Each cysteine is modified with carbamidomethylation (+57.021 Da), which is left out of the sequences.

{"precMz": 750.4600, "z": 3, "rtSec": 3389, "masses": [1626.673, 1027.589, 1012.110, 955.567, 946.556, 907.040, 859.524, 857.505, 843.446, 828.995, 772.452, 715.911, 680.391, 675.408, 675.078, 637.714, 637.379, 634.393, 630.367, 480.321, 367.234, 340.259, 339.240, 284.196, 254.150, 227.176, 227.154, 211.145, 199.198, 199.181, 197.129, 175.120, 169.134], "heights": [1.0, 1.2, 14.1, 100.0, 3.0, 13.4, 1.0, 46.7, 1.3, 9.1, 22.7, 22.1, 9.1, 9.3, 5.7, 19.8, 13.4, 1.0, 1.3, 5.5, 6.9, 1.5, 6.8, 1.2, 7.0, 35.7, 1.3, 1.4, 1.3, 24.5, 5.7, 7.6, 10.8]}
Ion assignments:
175.120 → y1 +R
680.391 → y12²⁺
715.911 → y13²⁺ +A
772.452 → y14²⁺ +I
828.995 → y15²⁺ +L
857.505 → y16²⁺ +G
907.040 → y17²⁺ +V
955.567 → y18²⁺ +P
637.379 → y18³⁺
1012.110 → y19²⁺ +L
675.078 → y19³⁺
227.176 → b2 +LI
340.259 → b3 +L
843.446 → y7-NH3
946.556 → y18-H2O²⁺
199.181 → a2
169.134 → int. PV-CO
197.129 → int. PV
211.145 → int. LP
254.150 → int. PVG
284.196 → int. GLI
367.234 → int. LPVG
480.321 → int. PVGLI
637.714 → y18³⁺ iso1
675.408 → y19³⁺ iso1
Best candidate: LILPVGLIATTLAIAPVRFDR - 90%
Formula: C106H181N27O26; Precursor error: -4.0 ppm; Explained intensity: 96%; Cleavages seen: 9 of 20; Protein: Mast cell carboxypeptidase A (CPA3, P15088); Location: 3-23; Residues the ladder does not order: T10-D20

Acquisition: The sample was taken from Homo sapiens. The digesting enzyme was trypsin. Precursors were fragmented using HCD.